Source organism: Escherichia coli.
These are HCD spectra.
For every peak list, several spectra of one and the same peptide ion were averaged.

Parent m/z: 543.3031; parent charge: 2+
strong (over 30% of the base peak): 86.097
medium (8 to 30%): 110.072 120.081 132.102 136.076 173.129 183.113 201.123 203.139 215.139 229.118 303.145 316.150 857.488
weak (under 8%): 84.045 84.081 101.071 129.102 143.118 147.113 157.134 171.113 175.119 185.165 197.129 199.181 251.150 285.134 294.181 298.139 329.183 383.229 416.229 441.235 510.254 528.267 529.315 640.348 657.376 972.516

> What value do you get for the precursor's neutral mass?
1084.592 Da [(m/z − 1.00728) × 2].

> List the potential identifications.
1. LDSLQLLHF, firm

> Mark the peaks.
y2 (303.145), y3 (416.229), y4 (529.315), y5 (657.376), y7 (857.488), y8 (972.516), b2 (229.118), b3 (316.150), y2-H2O (285.134), y5-NH3 (640.348), b3-H2O (298.139), a2 (201.123), int. LH (251.150), int. SLQ (329.183), Q-NH3 immonium (84.045), L/I immonium (86.097), Q immonium (101.071), H immonium (110.072), F immonium (120.081)

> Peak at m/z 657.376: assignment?
The ion y5 gives the peak at m/z 657.376; it corresponds to the last 5 residues (QLLHF), charge 1+.

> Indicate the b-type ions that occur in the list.
b2 and b3.

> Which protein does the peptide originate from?
Biosynthetic arginine decarboxylase (speA, P21170), residues 263 to 271.